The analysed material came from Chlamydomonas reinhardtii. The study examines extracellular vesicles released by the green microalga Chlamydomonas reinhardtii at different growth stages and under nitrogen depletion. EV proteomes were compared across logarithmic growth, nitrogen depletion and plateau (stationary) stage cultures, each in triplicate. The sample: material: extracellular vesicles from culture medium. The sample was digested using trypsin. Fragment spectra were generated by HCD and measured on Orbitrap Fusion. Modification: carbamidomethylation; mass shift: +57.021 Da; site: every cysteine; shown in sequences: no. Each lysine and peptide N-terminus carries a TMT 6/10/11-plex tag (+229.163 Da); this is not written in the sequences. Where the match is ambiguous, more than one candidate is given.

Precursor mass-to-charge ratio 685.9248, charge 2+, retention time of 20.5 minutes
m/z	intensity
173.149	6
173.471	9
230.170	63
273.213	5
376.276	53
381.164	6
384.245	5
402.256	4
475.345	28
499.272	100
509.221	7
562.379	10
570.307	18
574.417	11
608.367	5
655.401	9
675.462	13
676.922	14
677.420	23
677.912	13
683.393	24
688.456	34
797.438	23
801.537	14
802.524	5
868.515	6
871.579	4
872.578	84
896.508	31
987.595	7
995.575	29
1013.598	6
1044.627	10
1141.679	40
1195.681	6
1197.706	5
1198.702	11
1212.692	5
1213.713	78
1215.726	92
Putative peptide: PGDAINVVK
Match confidence: 99%
Alternatives: nothing close
Formula: C56[13C]8H109N13[15N]2O17
Monoisotopic mass: 1369.8335 Da
Precursor error: +1.1 ppm
Peptide ends: one end was not made by the enzyme
Residues the ladder does not order: none
Fragment matches: {"y1": 376.276, "y2": 475.345, "y3": 574.417, "y4": 688.456, "y5": 801.537, "y6": 872.578, "y8": 1044.627, "b2": 384.245, "b3": 499.272, "b4": 570.307, "b5": 683.393, "b6": 797.438, "b7": 896.508, "b8": 995.575, "a5": 655.401, "a7": 868.515, "precursor-18^2": 676.922, "cleaved tag": 230.170}